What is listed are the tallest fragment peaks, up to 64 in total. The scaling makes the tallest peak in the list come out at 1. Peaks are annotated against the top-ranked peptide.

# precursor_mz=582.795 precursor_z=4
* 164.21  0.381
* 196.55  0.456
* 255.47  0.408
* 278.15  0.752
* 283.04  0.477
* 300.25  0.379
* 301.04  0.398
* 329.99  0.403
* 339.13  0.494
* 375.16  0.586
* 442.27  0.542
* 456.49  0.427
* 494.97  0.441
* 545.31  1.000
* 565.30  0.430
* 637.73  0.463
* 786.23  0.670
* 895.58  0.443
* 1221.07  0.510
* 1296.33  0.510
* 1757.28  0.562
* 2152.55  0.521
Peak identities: 278.15 is y2 +MK, 545.31 is y5 +PGL, 339.13 is b6²⁺
Peptide: HSGEHEAMLQSVHNILPGLMK [low, 60%] or anything else [low, 40%]
Precursor neutral mass: 2327.151 Da

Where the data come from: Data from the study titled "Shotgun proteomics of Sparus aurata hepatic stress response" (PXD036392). Sample source (organism): Sparus aurata. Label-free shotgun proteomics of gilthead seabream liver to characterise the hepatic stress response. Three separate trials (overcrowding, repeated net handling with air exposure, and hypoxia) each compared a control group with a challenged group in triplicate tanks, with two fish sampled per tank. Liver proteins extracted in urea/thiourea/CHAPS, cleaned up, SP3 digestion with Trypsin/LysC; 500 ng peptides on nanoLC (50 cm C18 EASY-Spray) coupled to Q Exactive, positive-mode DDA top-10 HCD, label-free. The sample: material: liver; trial: net handling; time: 45 days. Peptides were generated by digestion with trypsin. Run on Q Exactive.